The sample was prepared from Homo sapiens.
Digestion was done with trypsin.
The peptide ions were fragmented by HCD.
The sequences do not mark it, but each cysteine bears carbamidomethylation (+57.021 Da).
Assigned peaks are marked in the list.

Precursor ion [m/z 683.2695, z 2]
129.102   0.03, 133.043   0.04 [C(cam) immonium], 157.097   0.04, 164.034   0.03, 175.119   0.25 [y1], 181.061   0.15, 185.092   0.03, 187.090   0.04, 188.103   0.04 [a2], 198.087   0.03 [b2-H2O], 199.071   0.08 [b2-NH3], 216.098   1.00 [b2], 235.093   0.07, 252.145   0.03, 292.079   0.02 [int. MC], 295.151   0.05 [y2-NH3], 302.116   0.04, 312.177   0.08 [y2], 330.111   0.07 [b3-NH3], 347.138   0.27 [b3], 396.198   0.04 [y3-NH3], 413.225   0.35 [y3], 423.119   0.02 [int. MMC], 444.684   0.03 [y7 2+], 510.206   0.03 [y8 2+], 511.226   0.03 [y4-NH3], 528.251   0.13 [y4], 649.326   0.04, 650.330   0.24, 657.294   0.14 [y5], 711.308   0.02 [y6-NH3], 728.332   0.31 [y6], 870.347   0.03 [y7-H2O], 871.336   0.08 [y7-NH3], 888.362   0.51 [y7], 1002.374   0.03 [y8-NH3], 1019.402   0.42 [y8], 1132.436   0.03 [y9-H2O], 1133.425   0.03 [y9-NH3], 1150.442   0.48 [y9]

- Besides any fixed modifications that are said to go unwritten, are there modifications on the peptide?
  Modifications to report: none.

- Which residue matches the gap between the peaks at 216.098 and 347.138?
  Gap 131.040: methionine (M), residue mass 131.040.

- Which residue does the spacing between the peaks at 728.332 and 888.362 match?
  The residue mass of cysteine (C) with carbamidomethylation is 160.031, which matches the gap of 160.030.

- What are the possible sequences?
  SQMMCAEDTHR
Confidence: very strong

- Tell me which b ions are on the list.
  b2 and b3.

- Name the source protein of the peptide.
  Probable threonine protease PRSS50 (PRSS50, Q9UI38), residues 292 to 302.

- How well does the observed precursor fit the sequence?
  Computed m/z 683.2708, giving -2.0 ppm error.